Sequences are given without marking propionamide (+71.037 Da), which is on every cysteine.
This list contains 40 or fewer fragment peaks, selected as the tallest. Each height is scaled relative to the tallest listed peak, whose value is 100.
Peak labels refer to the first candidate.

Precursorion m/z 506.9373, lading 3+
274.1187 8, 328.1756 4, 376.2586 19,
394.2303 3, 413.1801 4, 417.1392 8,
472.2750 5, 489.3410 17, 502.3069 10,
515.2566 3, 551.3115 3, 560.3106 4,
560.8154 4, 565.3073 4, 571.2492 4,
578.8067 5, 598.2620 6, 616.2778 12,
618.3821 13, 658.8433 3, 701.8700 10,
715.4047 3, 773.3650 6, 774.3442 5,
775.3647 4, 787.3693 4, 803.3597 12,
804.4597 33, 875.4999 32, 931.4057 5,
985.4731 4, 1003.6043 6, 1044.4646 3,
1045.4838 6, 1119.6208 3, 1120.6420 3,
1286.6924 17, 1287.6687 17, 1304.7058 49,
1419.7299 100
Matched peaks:
m/z 376.2586: y3 +TKK
m/z 489.3410: y4 +I
m/z 618.3821: y5 +E
m/z 804.4597: y6 +W
m/z 875.4999: y7 +A
m/z 1003.6043: y8 +K
m/z 502.3069: y8^2+
m/z 1304.7058: y10 +WD
m/z 1419.7299: y11 +D
m/z 551.3115: y9-NH3^2+
m/z 1286.6924: y10-H2O
m/z 1287.6687: y10-NH3
m/z 417.1392: internal DWD
m/z 472.2750: internal EITK
Best match: VDWDKAWEITKK 99%
Chemical formula: C71H107N17O20
Monoisotopic mass: 1517.7878 Da
Error: +1.5 ppm
Backbone bonds with an ion: 8 of 11
Organism: Homo sapiens
Observed mass: 1517.790 Da
Order taken from the database: W3-D4, T10-K12

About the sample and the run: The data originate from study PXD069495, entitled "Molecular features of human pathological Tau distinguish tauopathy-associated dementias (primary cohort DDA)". The biological material was derived from Homo sapiens. The sample: material: cerebral cortex; clinical group: Alzheimer disease; extract: sarkosyl-insoluble fraction. Cleavage enzyme: trypsin. Run on timsTOF Pro.